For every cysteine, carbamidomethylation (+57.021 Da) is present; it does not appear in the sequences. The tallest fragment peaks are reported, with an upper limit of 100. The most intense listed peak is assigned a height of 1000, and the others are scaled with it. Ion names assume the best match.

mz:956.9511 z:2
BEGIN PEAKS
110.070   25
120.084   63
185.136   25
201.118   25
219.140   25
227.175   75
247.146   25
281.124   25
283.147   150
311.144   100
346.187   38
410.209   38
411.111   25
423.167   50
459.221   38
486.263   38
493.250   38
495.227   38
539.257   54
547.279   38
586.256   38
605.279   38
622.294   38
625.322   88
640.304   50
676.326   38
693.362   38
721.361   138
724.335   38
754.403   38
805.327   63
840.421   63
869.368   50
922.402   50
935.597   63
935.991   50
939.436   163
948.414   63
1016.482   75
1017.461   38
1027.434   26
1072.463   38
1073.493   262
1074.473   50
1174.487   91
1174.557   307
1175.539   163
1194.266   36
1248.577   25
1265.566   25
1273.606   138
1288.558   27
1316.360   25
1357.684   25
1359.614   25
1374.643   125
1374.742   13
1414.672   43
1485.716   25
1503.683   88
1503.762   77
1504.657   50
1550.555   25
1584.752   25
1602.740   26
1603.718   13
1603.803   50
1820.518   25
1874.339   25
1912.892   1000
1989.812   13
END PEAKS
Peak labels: 120.084 is F immonium, 283.147 is a2, 311.144 is b2, 410.209 is b3, 539.257 is b4, 622.294 is b5-18, 625.322 is y5, 640.304 is b5, 721.361 is b6-18, 840.421 is b7, 1016.482 is y8, 1073.493 is y9, 1174.557 is y10, 1273.606 is y11, 1288.558 is b11, 1374.643 is y12, 1503.683 is y13, 1584.752 is y14-18, 1602.740 is y14, 1912.892 is precursor
Best hit: YFVETVTGFDESSLYR, probability 0.99
Mods: none
Formula: C88H125N19O29
Monoisotopic mass: 1911.8891 Da
Matched intensity: 57%
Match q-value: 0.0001
Precursor neutral mass: 1911.888 Da
Residues whose order the peaks leave open: Y1-F2, F9-E11, S12-R16

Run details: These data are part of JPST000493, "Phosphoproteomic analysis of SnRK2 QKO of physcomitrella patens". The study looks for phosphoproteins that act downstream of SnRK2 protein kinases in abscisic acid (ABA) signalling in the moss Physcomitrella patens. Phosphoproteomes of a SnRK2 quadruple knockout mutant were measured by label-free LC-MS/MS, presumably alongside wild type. Protease for the digest: trypsin. MS instrument: TripleTOF 5600.